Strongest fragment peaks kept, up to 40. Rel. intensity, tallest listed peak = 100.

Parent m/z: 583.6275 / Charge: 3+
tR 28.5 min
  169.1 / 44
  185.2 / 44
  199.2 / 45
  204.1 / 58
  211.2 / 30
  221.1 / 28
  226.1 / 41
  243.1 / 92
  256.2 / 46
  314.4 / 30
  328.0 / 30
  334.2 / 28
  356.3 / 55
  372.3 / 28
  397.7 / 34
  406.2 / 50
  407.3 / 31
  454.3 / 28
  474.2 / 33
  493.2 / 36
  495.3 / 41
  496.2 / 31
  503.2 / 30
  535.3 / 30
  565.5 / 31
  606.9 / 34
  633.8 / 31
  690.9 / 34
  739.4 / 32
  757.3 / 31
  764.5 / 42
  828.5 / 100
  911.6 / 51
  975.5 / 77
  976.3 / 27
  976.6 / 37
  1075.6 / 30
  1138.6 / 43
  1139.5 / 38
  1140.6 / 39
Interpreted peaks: y2+ 204.1 | b3+ 256.2 | y4+ 495.3 | y10++ 633.8 | y11++ 690.9 | y6+ 757.3 | y7+ 828.5 | y8+ 975.5 | y9+ 1138.6 | y9+ 13C 1139.5
Best match: AALLNQYFADM[Oxidation]YKGK
Posterior probability: 99%
Molecular formula: C80H121N19O23S
Precursor mass error: +0.2 ppm
Source protein: glutamate--tRNA ligase (CHLRE_11g467547v5, A8JF35)
Residues: 253-267
Organism: Chlamydomonas reinhardtii
Residues whose order the peaks leave open: A1-L3, D10-M11, Y12-K13, G14-K15

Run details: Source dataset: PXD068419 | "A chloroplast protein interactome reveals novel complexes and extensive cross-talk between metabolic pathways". Species sampled: Chlamydomonas reinhardtii. The sample: material: cells; genotype: expressing Venus-3xFLAG-tagged chloroplast protein; treatment: anti-FLAG affinity purification; medium: TP medium, air bubbling, 150 umol photons m-2 s-1 light; extract: FLAG pull-down eluate, in-gel tryptic digest. Digestion of the proteins employed trypsin. The instrument was Orbitrap Fusion Lumos. Expect fragment mass errors of up to 0.5 m/z.